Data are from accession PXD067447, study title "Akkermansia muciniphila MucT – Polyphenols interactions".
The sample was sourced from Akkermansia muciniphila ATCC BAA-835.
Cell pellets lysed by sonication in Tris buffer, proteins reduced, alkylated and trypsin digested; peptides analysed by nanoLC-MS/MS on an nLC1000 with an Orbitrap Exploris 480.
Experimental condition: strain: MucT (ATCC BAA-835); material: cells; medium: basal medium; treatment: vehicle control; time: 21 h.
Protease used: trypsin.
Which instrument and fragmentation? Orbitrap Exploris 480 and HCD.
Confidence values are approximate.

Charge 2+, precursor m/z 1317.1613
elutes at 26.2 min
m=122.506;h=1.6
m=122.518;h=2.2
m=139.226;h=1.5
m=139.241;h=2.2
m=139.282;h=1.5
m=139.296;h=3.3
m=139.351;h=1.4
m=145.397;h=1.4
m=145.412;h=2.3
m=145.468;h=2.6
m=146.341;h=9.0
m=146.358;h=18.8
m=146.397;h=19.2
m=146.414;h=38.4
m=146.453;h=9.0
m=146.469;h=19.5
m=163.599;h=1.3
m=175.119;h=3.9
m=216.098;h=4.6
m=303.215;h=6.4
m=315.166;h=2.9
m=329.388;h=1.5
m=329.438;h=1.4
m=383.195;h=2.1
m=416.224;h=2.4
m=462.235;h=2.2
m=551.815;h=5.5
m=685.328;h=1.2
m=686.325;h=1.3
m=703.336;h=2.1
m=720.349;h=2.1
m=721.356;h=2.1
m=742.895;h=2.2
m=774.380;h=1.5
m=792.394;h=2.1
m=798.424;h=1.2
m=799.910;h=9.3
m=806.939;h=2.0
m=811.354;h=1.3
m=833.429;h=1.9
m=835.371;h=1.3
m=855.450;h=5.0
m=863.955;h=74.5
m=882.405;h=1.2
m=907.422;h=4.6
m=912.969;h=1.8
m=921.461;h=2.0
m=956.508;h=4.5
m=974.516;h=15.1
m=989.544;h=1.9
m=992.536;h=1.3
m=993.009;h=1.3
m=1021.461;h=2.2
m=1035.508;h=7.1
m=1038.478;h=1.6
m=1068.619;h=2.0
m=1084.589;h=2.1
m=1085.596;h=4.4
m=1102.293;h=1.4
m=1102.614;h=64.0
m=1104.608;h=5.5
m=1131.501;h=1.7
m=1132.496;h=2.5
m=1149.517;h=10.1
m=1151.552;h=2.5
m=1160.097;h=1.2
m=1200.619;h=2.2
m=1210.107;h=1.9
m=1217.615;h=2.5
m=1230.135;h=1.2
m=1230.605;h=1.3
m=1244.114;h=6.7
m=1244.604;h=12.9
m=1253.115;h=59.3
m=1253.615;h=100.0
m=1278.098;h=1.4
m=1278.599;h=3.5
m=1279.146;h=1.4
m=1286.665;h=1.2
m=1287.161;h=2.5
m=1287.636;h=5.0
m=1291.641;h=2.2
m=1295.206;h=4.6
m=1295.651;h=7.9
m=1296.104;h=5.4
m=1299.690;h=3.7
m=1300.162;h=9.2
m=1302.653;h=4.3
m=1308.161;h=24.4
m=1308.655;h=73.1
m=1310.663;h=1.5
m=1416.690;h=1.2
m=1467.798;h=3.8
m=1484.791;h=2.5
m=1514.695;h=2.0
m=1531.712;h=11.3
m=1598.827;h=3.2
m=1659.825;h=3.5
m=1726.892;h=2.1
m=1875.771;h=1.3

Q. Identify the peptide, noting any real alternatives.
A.
1. SQVFSTAADNQPAVDIRICQGERK | 99%

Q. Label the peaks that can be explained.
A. 216.098: b2, 303.215: y2, 315.166: b3, 383.195: int. PAVD, 462.235: b4, 703.336: b7-H2O, 720.349: y6, 721.356: b7, 742.895: y13 2+, 774.380: b8-H2O, 792.394: b8, 798.424: y14-NH3 2+, 806.939: y14 2+, 833.429: y7, 855.450: y15-NH3 2+, 863.955: y15 2+, 907.422: b9, 912.969: y16-NH3 2+, 921.461: y16 2+, 989.544: y8, 1021.461: b10, 1084.589: y9-H2O, 1085.596: y9-NH3, 1102.614: y9, 1131.501: b11-H2O, 1132.496: b11-NH3, 1149.517: b11, 1151.552: y21-NH3 2+, 1160.097: y21 2+, 1200.619: y10-NH3, 1244.114: b23 2+, 1299.690: y11-NH3, 1308.161: parent-H2O 2+, 1308.655: parent-NH3 2+, 1416.690: b14, 1467.798: y13-NH3, 1484.791: y13, 1514.695: b15-NH3, 1531.712: b15, 1726.892: y15

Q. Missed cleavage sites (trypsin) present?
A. 2 skipped, after R17 and R23.

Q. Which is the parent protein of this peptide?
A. Chaperone protein DnaK (dnaK, B2UKV6), residues 420 to 443.

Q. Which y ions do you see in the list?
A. y2, y6, y7, y8, y9, y13, y14, y15, y16 and y21.

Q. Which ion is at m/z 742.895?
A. The ion at m/z 742.895 is y13 2+, corresponding to the last 13 residues (PAVDIRICQGERK), charge 2+.